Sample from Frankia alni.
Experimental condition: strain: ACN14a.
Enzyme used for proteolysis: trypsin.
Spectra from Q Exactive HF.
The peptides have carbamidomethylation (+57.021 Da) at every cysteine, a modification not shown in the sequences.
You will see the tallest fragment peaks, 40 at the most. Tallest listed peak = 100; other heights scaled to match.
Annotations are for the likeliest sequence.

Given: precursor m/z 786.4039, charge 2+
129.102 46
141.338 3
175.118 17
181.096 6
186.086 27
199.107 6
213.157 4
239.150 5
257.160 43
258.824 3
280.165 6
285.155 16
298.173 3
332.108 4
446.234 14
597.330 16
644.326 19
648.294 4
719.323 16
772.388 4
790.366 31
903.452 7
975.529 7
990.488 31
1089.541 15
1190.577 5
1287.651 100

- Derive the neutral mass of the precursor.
  1570.793 Da, obtained as 2 × (m/z − 1.00728).

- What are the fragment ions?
  175.12 y1
446.23 y4
648.29 y6
719.32 y7
790.37 y8
903.45 y9
990.49 y10
1089.54 y11
1190.58 y12
1287.65 y13
644.33 y13^2
186.09 b3
285.16 b4
257.16 a4
181.10 internal-PT-H2O
199.11 internal-PT
280.17 internal-VPT-H2O
298.17 internal-VPT

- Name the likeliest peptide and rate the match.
  GAGVPTVSIAASDAAER
Estimated confidence: secure
Runners-up: none